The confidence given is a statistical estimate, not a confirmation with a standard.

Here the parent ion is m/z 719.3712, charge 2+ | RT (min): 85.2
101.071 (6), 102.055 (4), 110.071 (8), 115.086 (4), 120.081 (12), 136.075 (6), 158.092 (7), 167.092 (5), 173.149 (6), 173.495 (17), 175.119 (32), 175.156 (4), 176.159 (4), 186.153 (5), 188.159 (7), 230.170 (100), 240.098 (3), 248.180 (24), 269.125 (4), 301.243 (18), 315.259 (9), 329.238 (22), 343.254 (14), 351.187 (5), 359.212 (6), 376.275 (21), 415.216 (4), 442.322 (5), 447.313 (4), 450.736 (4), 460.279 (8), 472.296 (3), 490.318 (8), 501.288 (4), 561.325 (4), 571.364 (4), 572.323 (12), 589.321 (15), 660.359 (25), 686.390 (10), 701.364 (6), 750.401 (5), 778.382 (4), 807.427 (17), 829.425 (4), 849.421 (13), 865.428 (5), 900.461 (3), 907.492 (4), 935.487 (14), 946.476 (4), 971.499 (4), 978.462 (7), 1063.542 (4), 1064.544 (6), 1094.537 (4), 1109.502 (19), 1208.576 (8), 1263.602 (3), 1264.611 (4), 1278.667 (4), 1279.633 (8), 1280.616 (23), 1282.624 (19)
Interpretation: [+229.1629]-VMEAFQQAER - 0.99
Elemental formula: C59[13C]4H101N16[15N]O19S
Calculated monoisotopic mass: 1436.7285 Da
Mass error: -0.4 ppm
Bond coverage: 8 of 9
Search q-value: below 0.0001
Residues the ladder does not order: A8-E9
Labelled peaks:
101.071 6 imm Q
102.055 4 imm E
110.071 8 ?
115.086 4 ?
120.081 12 imm F
136.075 6 ?
158.092 7 y1-NH3
167.092 5 ?
173.149 6 ?
173.495 17 ?
175.119 32 y1
175.156 4 ?
176.159 4 ?
186.153 5 ?
188.159 7 ?
230.170 100 whole tag
240.098 3 ?
248.180 24 ?
269.125 4 ?
301.243 18 a1
315.259 9 ?
329.238 22 b1
343.254 14 ?
351.187 5 ?
359.212 6 ?
376.275 21 ?
415.216 4 ?
442.322 5 ?
447.313 4 ?
450.736 4 ?
460.279 8 b2
472.296 3 ?
490.318 8 ?
501.288 4 ?
561.325 4 a3
571.364 4 ?
572.323 12 ?
589.321 15 b3
660.359 25 b4
686.390 10 ?
701.364 6 ?
750.401 5 ?
778.382 4 y6
807.427 17 b5
829.425 4 ?
849.421 13 y7
865.428 5 ?
900.461 3 ?
907.492 4 a6
935.487 14 b6
946.476 4 ?
971.499 4 ?
978.462 7 y8
1063.542 4 b7
1064.544 6 b7 iso1
1094.537 4 ?
1109.502 19 y9
1208.576 8 ?
1263.602 3 ?
1264.611 4 ?
1278.667 4 ?
1279.633 8 ?
1280.616 23 ?
1282.624 19 ?
Another precursor seems to contribute: [+229.1629]-LVEDMENK[+229.1629] (2+), giving y1 (376.28), b2 (442.32), y2 (490.32), b3 (571.36), b4 (686.39), y4 (750.40), y5 (865.43), b6 (946.48)

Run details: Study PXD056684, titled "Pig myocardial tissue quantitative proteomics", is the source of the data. The origin of the sample is Sus scrofa domesticus. Recorded for this sample: strain: Large White; material: myocardial tissue. The proteins were cleaved with trypsin. The instrument was Orbitrap Fusion, and the fragmentation method was HCD.